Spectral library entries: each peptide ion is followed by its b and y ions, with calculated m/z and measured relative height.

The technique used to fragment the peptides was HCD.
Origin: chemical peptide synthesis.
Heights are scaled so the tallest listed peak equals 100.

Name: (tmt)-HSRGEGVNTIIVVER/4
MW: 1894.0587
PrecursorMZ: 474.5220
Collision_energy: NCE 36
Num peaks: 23
175.119 57 y(1)
251.653 1 y(4)(2+)
304.162 10 y(2)
305.685 2 b(3)(2+)
356.191 2 b(8)(3+)
367.229 6 b(1)
389.874 3 b(9)(3+)
398.717 8 b(5)(2+)
403.230 34 y(3)
427.228 20 b(6)(2+)
454.261 8 b(2)
476.762 28 b(7)(2+)
502.298 66 y(4)
531.309 5 b(13)(3+)
533.783 96 b(8)(2+)
584.307 64 b(9)(2+)
610.362 3 b(3)
615.382 100 y(5)
640.849 10 b(10)(2+)
728.466 5 y(6)
952.516 3 b(7)
1066.559 4 b(8)
1167.607 2 b(9)

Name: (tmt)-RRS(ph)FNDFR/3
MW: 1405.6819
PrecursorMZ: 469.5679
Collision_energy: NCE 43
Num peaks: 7
175.119 25 y(1)
193.639 2 b(1)(2+)
271.690 7 b(2)(2+)
322.187 100 y(2)
386.271 4 b(1)
551.257 4 y(4)
698.326 4 y(5)

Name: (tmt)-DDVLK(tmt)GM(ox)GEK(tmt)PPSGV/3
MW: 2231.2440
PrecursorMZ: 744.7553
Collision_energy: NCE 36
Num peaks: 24
262.140 1 y(3)
345.197 21 b(1)
359.193 12 y(4)
456.245 100 y(5)
460.224 48 b(2)
515.321 24 b(5)(2+)
543.832 13 b(6)(2+)
559.292 15 b(3)
617.349 5 b(7)(2+)
645.860 2 b(8)(2+)
672.377 16 b(4)
710.381 8 b(9)(2+)
780.945 3 y(11)(2+)
813.503 18 y(6)
837.487 3 y(12)(2+)
887.021 8 y(13)(2+)
889.010 9 b(10)(2+)
942.546 4 y(7)
944.534 6 y(14)(2+)
999.567 19 y(8)
1029.579 7 b(13)(2+)
1086.656 2 b(6)
1203.624 5 y(10)
1419.755 3 b(9)

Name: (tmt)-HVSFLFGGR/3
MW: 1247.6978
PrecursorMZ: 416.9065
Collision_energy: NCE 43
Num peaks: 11
175.119 38 y(1)
184.118 11 b(1)(2+)
277.168 16 b(3)(2+)
289.162 23 y(3)
367.229 100 b(1)
436.230 41 y(4)
466.298 17 b(2)
549.314 15 y(5)
553.330 22 b(3)
696.383 3 y(6)
783.415 4 y(7)

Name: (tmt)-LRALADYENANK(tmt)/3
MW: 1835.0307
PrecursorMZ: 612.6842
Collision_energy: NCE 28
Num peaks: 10
376.276 8 y(1)
435.274 100 b(6)(2+)
490.319 25 y(2)
516.806 8 b(7)(2+)
561.356 21 y(3)
581.327 38 b(8)(2+)
638.348 29 b(9)(2+)
673.867 17 b(10)(2+)
675.399 12 y(4)
967.505 12 y(6)

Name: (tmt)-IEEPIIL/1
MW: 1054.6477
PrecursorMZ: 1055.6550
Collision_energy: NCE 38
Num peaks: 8
245.186 5 y(2)
343.254 55 b(1)
455.323 2 y(4)
472.297 100 b(2)
601.339 80 b(3)
698.392 42 b(4)
811.476 26 b(5)
924.560 7 b(6)

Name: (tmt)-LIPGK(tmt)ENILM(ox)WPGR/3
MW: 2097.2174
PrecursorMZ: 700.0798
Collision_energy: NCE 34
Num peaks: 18
232.140 3 y(2)
329.193 23 y(3)
343.254 79 b(1)
456.338 100 b(2)
484.339 12 b(5)(2+)
515.273 13 y(4)
548.860 24 b(6)(2+)
605.882 26 b(7)(2+)
662.308 5 y(5)
662.424 39 b(8)(2+)
718.966 43 b(9)(2+)
775.392 4 y(6)
792.483 39 b(10)(2+)
821.951 85 y(12)(2+)
878.492 24 y(13)(2+)
885.523 11 b(11)(2+)
962.560 6 b(13)(2+)
1002.519 6 y(8)

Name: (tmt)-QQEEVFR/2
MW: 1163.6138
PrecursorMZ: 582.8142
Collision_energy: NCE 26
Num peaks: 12
175.119 100 y(1)
322.187 9 y(2)
358.229 33 b(1)
421.256 53 y(3)
486.287 13 b(2)
550.298 36 y(4)
615.330 45 b(3)
679.341 12 y(5)
744.373 81 b(4)
807.400 26 y(6)
843.441 89 b(5)
990.509 81 b(6)

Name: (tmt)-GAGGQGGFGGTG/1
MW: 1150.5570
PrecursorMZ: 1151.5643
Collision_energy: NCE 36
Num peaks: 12
287.192 63 b(1)
358.229 63 b(2)
415.250 52 b(3)
438.198 3 y(5)
472.272 57 b(4)
600.330 100 b(5)
657.352 70 b(6)
714.373 54 b(7)
861.442 39 b(8)
918.463 33 b(9)
975.485 16 b(10)
1076.532 8 b(11)

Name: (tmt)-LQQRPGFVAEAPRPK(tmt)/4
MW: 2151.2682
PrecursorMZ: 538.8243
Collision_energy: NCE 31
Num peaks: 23
237.168 2 y(2)(2+)
343.254 6 b(1)
363.745 3 y(4)(2+)
376.276 4 y(1)
378.240 36 b(4)(2+)
399.263 100 y(5)(2+)
463.785 1 y(6)(2+)
466.608 6 y(11)(3+)
471.313 10 b(2)
473.328 23 y(2)
499.303 9 y(7)(2+)
528.811 9 b(7)(2+)
548.837 6 y(8)(2+)
560.656 21 b(13)(3+)
561.328 9 y(13)(3+)
578.345 3 b(8)(2+)
604.014 5 y(14)(3+)
613.864 9 b(9)(2+)
622.372 4 y(9)(2+)
650.882 5 y(10)(2+)
678.385 69 b(10)(2+)
699.409 46 y(11)(2+)
713.904 13 b(11)(2+)